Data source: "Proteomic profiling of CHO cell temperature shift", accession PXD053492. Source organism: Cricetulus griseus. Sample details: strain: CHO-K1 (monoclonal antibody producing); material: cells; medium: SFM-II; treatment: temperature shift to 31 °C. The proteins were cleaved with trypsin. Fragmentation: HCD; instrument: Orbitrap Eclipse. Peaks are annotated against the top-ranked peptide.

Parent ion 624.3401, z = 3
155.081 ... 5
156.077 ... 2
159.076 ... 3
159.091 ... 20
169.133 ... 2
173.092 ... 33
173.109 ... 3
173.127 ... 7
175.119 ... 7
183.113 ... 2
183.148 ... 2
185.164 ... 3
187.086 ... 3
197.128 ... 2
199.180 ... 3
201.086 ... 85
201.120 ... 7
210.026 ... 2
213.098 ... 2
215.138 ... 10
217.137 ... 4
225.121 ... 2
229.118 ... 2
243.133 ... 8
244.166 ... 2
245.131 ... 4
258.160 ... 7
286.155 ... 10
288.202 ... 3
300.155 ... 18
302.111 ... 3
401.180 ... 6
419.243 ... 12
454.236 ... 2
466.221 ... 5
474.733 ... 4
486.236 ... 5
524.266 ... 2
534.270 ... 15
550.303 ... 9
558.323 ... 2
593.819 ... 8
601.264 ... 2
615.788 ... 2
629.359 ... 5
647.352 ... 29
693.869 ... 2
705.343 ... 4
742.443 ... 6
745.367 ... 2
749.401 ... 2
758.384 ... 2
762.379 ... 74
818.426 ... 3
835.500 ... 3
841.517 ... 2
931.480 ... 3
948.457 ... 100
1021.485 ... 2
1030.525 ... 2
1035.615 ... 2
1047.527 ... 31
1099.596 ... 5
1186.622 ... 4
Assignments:
y1: 156.077
y2: 213.098
y4: 454.236
y6: 705.343
y7: 818.426
y10: 1099.596
y10++: 550.303
y11: 1186.622
y11++: 593.819
b2: 243.133
b2-H2O: 225.121
a2: 215.138
Top hit: ELLESISPALLNHLQGH [probable]
Mods: none
Molecular formula: C83H135N23O26
Calculated mass: 1869.9949 Da
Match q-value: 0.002
Observed mass: 1869.998 Da
Residues the ladder does not order: E1-L2, L3-I6, P8-L10, N12-H13, L14-Q15